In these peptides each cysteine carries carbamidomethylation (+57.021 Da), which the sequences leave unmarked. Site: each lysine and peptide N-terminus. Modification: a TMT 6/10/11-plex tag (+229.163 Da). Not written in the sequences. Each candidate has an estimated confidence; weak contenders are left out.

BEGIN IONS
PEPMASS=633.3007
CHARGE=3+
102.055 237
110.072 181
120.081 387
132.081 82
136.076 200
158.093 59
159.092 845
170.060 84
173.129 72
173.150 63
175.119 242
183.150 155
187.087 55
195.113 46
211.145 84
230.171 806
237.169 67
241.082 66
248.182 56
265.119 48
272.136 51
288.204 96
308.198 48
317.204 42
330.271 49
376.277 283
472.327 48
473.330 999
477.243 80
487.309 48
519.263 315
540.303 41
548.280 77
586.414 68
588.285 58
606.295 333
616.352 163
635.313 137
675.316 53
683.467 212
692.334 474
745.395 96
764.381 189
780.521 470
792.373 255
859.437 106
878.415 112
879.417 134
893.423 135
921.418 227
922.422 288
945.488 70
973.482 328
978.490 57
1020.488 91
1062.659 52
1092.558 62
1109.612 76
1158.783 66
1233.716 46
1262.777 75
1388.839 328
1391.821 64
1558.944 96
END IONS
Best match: SSDSWEVWGSASTNR (firm)
PTMs: only the fixed ones; Chemical formula: C78[13C]4H121N22[15N]O29; Monoisotopic mass: 1896.8805 Da; Precursor error: -0.1 ppm; Explained intensity: 44%; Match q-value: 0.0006; Organism: Homo sapiens
Peak assignments:
102.055  imm E
158.093  y1-NH3
159.092  imm W
175.119  y1
230.171  tag ion
272.136  y2-NH3
317.204  b1
477.243  y4
519.263  b3
548.280  y5
588.285  b4-H2O
606.295  b4
635.313  y6
692.334  y7
764.381  a5
792.373  b5
878.415  y8
893.423  a6
921.418  b6
1020.488  b7

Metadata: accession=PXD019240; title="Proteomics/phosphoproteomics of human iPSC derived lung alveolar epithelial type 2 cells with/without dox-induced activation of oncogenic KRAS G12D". Sample organism: Homo sapiens. Sample conditions: strain: iPSC line with NKX2-1 GFP and SFTPC tdTomato reporters; material: iPSC-derived alveolar epithelial type 2 cells; genotype: doxycycline-inducible KRAS G12D in AAVS1; extract: whole proteome; tmt mix: doxycycline vs vehicle. The proteins had been digested by trypsin. The spectra were recorded on Q Exactive HF-X. These are deconvoluted peaks, so an ion of higher charge, the precursor included, can appear at its 1+ m/z.